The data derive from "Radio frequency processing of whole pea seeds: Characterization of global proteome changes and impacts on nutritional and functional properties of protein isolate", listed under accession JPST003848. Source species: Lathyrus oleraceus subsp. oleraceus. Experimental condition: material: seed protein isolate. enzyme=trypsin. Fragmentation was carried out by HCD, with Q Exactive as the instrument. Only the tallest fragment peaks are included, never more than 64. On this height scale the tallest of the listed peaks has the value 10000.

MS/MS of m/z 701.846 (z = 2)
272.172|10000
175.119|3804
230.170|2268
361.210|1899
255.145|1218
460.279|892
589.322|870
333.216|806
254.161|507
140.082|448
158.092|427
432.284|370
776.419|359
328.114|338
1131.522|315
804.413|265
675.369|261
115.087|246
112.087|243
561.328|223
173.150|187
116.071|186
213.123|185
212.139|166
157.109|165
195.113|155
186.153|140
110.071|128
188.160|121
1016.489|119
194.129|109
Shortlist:
1. (+229.16)-MVENTPDDPR | very high
PTMs: a TMT 6/10/11-plex tag on the N-terminus
Molecular formula: C55[13C]4H96N15[15N]O21S
Bond coverage: 7 of 9
Species: Pisum sativum
Neutral mass: 1401.677 Da
Matched peaks: 112.087 is immonium R-NH3; 157.109 is y1-H2O; 158.092 is y1-NH3; 175.119 is y1; 230.170 is cleaved tag; 254.161 is y2-H2O; 255.145 is y2-NH3; 272.172 is y2; 328.114 is internal PDD; 333.216 is a1; 361.210 is b1; 432.284 is a2; 460.279 is b2; 561.328 is a3; 589.322 is b3; 776.419 is a5; 804.413 is b5; 1016.489 is b7; 1131.522 is b8